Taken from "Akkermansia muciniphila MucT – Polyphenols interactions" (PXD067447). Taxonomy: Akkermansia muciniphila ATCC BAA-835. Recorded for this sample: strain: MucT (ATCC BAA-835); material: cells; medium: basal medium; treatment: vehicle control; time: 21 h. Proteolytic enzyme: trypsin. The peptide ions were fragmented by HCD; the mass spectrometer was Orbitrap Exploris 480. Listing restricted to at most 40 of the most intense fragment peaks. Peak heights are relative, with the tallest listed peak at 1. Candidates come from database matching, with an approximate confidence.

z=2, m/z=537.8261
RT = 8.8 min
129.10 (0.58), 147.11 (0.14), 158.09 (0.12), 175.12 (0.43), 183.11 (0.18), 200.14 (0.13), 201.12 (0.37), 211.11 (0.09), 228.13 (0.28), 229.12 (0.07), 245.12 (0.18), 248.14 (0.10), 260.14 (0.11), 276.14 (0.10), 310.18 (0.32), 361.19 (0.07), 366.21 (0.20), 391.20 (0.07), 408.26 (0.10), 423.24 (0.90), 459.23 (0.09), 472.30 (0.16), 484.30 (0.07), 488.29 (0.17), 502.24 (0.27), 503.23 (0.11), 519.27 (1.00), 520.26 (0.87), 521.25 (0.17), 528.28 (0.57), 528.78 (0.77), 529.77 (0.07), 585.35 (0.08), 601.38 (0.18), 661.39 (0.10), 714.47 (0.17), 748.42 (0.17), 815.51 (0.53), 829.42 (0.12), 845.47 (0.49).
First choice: MKTLIKNAR
Probability correct: 99%
Formula: C46H87N15O12S
Theoretical neutral mass: 1073.6379 Da
Precursor mass error: -0.3 ppm
Intensity explained: 19%
Bond coverage: 6 of 8
Protein match: N-acetylglucosamine-6-phosphate deacetylase (Amuc_0948, B2UQP5)
Species: Akkermansia muciniphila
Neutral mass: 1073.638 Da
Order not shown by the fragments: K6-A8
Fragment ions:
m/z 175.12: y1
m/z 488.29: y4
m/z 601.38: y5
m/z 714.47: y6
m/z 815.51: y7
m/z 408.26: y7++
m/z 472.30: y8++
m/z 260.14: b2
m/z 361.19: b3
m/z 158.09: y1-NH3